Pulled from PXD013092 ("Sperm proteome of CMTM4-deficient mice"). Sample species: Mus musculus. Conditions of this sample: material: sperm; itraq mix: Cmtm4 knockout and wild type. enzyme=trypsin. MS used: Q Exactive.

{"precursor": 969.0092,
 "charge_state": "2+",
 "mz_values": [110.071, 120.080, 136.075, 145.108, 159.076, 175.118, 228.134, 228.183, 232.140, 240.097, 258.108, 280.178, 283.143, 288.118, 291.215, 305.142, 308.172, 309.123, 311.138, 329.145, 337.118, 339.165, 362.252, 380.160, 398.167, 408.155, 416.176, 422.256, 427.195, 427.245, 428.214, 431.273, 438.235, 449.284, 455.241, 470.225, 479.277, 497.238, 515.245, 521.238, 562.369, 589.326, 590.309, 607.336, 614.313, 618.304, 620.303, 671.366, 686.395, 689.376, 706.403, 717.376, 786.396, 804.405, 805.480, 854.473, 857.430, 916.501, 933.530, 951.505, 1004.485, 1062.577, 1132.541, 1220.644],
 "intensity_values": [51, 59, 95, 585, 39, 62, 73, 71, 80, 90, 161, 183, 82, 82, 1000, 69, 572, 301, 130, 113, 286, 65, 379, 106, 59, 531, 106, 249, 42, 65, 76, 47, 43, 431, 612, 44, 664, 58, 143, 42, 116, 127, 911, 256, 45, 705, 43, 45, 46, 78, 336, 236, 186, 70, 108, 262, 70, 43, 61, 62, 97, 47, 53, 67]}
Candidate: [+144.1021]-YFYVSAEQVVQGMK[+144.1021]
Confidence: almost certain
Calculated mass: 1936.0008 Da
Mass error: +1.6 ppm
Order not shown by the fragments: none
Peak labels: 291.22 [y1]; 590.31 [a3]; 618.30 [b3]; 479.28 [y3]; 455.24 [b2]; 145.11 [tag ion]; 308.17 [b1]; 706.40 [y5]; 607.34 [y4]; 422.26 [y2]; 717.38 [b4]; 786.40 [b5-18]; 280.18 [a1]; 258.11 [int(EQ)]; 311.14 [int(FY)]; 589.33 [y4-18]; 329.15 [int(AEQ)]; 805.48 [y6]; 416.18 [int(SAEQ)]; 1004.49 [b7]; 136.08 [imm. Y]; 240.10 [int(EQ-18)]; 283.14 [int(FY-28)]; 288.12 [int(SAE)]; 689.38 [y5-17]; 428.21 [int(AEQV)]; 228.13 [int(QV)]; 804.41 [b5]; 857.43 [b6-18]; 1220.64 [y10]; 427.25 [a2]; 933.53 [y7]; 120.08 [imm. F]; 497.24 [int(FYVS)]; 1132.54 [b8]; 1062.58 [y8]; 916.50 [y7-17]; 159.08 [int(SA)]